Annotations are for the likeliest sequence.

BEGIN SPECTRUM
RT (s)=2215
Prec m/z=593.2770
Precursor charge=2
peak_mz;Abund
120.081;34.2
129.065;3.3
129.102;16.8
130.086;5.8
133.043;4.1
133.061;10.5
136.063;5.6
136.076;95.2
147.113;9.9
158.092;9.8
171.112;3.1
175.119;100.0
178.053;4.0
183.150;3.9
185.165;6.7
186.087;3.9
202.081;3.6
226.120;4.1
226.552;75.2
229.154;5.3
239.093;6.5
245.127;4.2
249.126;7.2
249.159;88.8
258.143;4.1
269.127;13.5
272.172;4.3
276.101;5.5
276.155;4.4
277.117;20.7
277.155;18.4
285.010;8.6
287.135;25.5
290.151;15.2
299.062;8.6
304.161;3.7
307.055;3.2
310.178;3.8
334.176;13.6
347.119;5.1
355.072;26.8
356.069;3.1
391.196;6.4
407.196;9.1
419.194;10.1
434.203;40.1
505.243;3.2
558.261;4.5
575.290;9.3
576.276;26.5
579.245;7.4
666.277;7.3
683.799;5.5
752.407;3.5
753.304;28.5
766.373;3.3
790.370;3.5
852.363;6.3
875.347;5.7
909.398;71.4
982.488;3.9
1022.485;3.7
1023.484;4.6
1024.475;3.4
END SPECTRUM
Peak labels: 129.102 = y1-H2O | 130.086 = y1-NH3 | 136.076 = imm Y | 147.113 = y1 | 249.159 = a2 | 258.143 = y2-H2O | 276.155 = y2 | 277.155 = b2 | 334.176 = b3 | 347.119 = int. SSGD | 407.196 = y3 | 579.245 = y5 | 666.277 = y6 | 753.304 = y7 | 909.398 = y9 | 1022.485 = y10 | 1023.484 = y10 iso1
Possible peptides:
#1 YIGVSSGDMEK (confidence 99%)
Theoretical neutral mass: 1184.5383 Da; Backbone bonds with an ion: 9 of 10; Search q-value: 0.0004; Neutral mass: 1184.539 Da; Residues whose order the peaks leave open: G7-D8

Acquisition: Sample: Fervidobacterium changbaicum. Sample conditions: strain: CBS-1; genome: CP026721. Proteolytic enzyme: trypsin. These spectra were measured on Orbitrap Exploris 480.